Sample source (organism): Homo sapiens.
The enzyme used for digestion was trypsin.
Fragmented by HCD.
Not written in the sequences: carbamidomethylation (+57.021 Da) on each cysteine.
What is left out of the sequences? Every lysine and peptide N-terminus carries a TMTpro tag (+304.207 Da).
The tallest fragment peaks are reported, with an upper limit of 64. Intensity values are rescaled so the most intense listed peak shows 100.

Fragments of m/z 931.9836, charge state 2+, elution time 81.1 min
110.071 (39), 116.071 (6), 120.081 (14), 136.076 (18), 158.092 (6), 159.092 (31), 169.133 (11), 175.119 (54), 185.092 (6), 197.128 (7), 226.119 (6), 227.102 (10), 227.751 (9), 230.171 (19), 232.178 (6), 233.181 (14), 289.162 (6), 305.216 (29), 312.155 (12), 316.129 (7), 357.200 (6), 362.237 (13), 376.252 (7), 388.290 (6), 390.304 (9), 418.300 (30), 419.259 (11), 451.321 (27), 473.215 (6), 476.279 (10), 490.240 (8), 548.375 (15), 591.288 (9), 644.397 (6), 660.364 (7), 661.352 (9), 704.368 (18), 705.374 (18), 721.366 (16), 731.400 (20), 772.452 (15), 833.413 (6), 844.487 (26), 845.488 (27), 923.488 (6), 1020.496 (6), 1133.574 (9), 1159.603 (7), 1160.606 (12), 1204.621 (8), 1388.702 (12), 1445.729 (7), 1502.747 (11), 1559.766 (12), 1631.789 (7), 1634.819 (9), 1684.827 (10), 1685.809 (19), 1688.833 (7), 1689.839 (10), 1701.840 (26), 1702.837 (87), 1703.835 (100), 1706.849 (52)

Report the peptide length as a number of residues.
The peptide has 14 residues.

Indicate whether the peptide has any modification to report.
None.

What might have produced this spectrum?
GGGPSALWEITWER
Assignment confidence: 90%

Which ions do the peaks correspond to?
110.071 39 ?
116.071 6 ?
120.081 14 ?
136.076 18 ?
158.092 6 y1-NH3
159.092 31 Imm-W
169.133 11 ?
175.119 54 y1
185.092 6 ?
197.128 7 ?
226.119 6 ?
227.102 10 ?
227.751 9 ?
230.171 19 ?
232.178 6 ?
233.181 14 ?
289.162 6 ?
305.216 29 tag ion
312.155 12 ?
316.129 7 ?
357.200 6 ?
362.237 13 b1
376.252 7 ?
388.290 6 ?
390.304 9 ?
418.300 30 ?
419.259 11 b2
451.321 27 ?
473.215 6 y3-NH3
476.279 10 b3
490.240 8 y3
548.375 15 ?
591.288 9 y4
644.397 6 ?
660.364 7 b5
661.352 9 ?
704.368 18 y5
705.374 18 ?
721.366 16 ?
731.400 20 b6
772.452 15 ?
833.413 6 y6
844.487 26 b7
845.488 27 b7 13C
923.488 6 ?
1020.496 6 ?
1133.574 9 ?
1159.603 7 b9
1160.606 12 ?
1204.621 8 ?
1388.702 12 ?
1445.729 7 ?
1502.747 11 ?
1559.766 12 ?
1631.789 7 ?
1634.819 9 ?
1684.827 10 ?
1685.809 19 ?
1688.833 7 ?
1689.839 10 ?
1701.840 26 ?
1702.837 87 ?
1703.835 100 ?
1706.849 52 ?

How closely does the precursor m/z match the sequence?
Calc. m/z 931.9896, error -6.5 ppm.

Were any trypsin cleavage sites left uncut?
Missed sites: 0.

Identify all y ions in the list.
y1, y3, y4, y5 and y6.